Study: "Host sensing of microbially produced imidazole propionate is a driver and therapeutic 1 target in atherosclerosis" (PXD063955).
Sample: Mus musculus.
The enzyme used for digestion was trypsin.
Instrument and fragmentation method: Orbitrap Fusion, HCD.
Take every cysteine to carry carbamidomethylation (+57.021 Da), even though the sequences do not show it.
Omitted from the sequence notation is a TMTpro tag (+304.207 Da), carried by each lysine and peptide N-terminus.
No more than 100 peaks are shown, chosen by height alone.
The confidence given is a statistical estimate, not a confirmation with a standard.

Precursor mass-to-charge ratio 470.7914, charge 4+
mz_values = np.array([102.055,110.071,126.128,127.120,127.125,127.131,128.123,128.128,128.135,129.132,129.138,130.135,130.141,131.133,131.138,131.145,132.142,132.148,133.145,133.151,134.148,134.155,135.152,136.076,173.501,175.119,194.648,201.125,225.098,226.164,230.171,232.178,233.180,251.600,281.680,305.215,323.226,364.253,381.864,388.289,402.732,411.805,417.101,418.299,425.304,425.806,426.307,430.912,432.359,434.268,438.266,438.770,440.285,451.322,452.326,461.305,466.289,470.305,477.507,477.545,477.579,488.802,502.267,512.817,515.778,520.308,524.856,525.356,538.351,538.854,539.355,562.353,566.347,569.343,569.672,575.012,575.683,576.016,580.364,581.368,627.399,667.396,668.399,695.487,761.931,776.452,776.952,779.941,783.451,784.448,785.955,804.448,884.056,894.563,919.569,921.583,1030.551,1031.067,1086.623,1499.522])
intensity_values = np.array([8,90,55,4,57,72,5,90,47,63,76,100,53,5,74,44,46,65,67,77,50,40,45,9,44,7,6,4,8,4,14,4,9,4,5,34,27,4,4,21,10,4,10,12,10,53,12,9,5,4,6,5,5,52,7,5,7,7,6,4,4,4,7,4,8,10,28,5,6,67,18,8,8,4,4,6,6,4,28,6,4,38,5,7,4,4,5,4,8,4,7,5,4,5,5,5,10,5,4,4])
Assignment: IKPEHSEK
Assignment confidence: confident
Could also be: -
PTMs: only the fixed ones; Elemental formula: C66[13C]21H145N15[15N]6O23; Matched intensity: 80%; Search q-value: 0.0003; Protein's organism: Mus musculus
Annotation:
- 451.32: y1
- 226.16: y1++
- 580.36: y2
- 667.40: y3
- 804.45: y4
- 402.73: y4++
- 1030.55: y6
- 515.78: y6++
- 418.30: b1
- 425.81: b2++
- 538.85: b4++
- 434.27: b6+++
- 562.35: y2-H2O
- 281.68: y2-H2O++
- 466.29: precursor-H2O++++
- 225.10: internal HS
- 102.06: E immonium
- 110.07: H immonium
- 305.22: whole tag
- 126.13: reporter ion
- 127.12: reporter ion
- 127.13: reporter ion
- 127.13: reporter ion
- 128.12: reporter ion
- 128.13: reporter ion
- 128.14: reporter ion
- 129.13: reporter ion
- 129.14: reporter ion
- 130.14: reporter ion
- 130.14: reporter ion
- 131.13: reporter ion
- 131.14: reporter ion
- 131.15: reporter ion
- 132.14: reporter ion
- 132.15: reporter ion
- 133.15: reporter ion
- 133.15: reporter ion
- 134.15: reporter ion
- 134.16: reporter ion
- 135.15: reporter ion
- 426.31: b2++ 13C
- 452.33: y1 13C
- 539.36: b4++ 13C
- 581.37: y2 13C
- 668.40: y3 13C